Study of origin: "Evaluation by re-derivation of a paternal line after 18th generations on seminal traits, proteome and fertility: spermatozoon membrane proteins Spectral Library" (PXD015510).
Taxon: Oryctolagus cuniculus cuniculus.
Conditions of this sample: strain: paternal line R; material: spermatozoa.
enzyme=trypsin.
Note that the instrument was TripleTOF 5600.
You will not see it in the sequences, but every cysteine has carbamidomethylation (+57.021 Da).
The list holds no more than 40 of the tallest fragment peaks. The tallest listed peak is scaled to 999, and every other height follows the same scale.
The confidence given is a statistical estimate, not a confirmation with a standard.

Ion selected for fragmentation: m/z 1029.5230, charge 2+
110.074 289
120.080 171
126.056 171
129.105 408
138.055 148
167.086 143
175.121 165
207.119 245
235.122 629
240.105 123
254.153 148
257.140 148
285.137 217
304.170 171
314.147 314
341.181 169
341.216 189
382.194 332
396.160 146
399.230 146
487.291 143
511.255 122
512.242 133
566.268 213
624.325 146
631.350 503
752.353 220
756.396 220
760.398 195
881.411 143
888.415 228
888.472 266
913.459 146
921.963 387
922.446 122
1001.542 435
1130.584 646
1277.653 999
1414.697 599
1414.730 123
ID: SKPSFPHFELQEGSAQLR
Confidence: 0.99
PTMs: none
Molecular formula: C92H140N26O28
Monoisotopic mass: 2057.0330 Da
Explained intensity: 58%
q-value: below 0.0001
Order taken from the database: S1-K2, P3-F5, L10-Q11, G13-S14, A15-L17
Matched peaks: 110.074: imm H, 120.080: imm F, 175.121: y1+, 235.122: int(PH), 257.140: int(HF-CO), 285.137: int(HF), 399.230: y3-NH3+, 487.291: y4+, 631.350: y6+, 756.396: y13++, 760.398: y7+, 913.459: y16-NH3++, 921.963: y16++, 1001.542: y9+, 1130.584: y10+, 1277.653: y11+, 1414.697: y12+